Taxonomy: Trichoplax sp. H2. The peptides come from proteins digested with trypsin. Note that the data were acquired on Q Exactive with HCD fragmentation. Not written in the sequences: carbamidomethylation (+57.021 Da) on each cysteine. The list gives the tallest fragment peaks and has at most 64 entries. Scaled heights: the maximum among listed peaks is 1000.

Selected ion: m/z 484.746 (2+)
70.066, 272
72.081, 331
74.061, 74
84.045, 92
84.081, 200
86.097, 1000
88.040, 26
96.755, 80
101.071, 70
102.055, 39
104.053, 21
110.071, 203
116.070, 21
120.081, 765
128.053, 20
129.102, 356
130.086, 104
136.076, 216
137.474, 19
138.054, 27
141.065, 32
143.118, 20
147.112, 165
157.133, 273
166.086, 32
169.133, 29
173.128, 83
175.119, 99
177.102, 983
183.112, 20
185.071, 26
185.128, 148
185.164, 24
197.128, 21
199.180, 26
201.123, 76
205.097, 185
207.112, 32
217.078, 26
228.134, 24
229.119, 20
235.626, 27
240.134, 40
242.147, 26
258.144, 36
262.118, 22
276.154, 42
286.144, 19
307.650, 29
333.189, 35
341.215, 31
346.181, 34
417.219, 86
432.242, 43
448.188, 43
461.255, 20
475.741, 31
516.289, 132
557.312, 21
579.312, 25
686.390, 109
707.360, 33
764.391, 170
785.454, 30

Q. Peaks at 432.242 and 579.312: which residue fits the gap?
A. Gap of 147.070 observed, consistent with residue mass 147.068 for phenylalanine (F).

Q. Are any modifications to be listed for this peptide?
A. Nope.

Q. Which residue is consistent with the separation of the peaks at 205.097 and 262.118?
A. Gap: 57.021 | Match: glycine (G) | Residue mass: 57.021

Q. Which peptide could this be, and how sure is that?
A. GFGGAFGVEK
Assignment confidence: 0.99

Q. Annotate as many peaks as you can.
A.
y1	147.112
y2	276.154
y4	432.242
y5	579.312
y8	764.391
b2	205.097
b3	262.118
y1-H2O	129.102
y1-NH3	130.086
y2-H2O	258.144
a2	177.102
precursor-H2O²⁺	475.741
Imm-V	72.081
Imm-E-H2O	84.045
Imm-K-NH3	84.081
Imm-E	102.055
Imm-F	120.081
Another precursor seems to contribute: AIVGIVAGGGR, 2+, precursor 485.30. Ions: y1 175.119, b2 185.128, b4 341.215, y4 346.181, y5 417.219, y6 516.289, y8 686.390